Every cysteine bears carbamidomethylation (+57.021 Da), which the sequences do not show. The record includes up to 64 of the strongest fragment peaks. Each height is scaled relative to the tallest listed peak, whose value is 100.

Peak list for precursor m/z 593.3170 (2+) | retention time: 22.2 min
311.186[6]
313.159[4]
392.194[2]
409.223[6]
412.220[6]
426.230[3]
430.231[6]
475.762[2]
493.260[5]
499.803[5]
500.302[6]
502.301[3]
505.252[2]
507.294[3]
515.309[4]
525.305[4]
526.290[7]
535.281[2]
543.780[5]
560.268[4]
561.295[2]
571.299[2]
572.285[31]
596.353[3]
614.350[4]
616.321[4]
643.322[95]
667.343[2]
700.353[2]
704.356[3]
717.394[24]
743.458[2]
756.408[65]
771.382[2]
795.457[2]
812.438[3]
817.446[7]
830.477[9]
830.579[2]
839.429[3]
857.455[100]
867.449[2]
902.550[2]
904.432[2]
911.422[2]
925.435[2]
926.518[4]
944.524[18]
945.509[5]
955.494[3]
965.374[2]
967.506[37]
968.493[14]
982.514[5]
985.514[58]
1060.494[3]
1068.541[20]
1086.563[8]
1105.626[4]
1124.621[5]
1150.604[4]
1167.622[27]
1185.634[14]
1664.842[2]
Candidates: {"VTQTIAYFSR": "secure"}
Mods: none
Mass error: +0.4 ppm
Intensity explained: 67%
Backbone bonds with an ion: 7 of 9
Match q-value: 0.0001
Protein match: Mitochondrial import inner membrane translocase subunit (L914_21010, W2FLK8)
Position in protein: 19-28
Precursor neutral mass: 1184.619 Da
Annotation:
409.223,y3
572.285,y4
643.322,y5
756.408,y6
857.455,y7
985.514,y8
493.260,y8++
1086.563,y9
543.780,y9++
430.231,b4
614.350,b6
392.194,y3-NH3
313.159,y5-H2O++
967.506,y8-H2O
968.493,y8-NH3
412.220,b4-H2O
525.305,b5-H2O
526.290,b5-NH3
1185.634,p

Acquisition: The sample was sourced from Phytophthora nicotianae. Experimental condition: material: zoospore flagella membrane fraction; time: zoospore stage; medium: V8 liquid medium, then 2% water agar for 7 days, zoospores released in water; extract: membrane-enriched (Mem-PER), SDS-PAGE gel band in-gel tryptic digest. The proteins had been digested by trypsin. MS instrument: timsTOF Pro.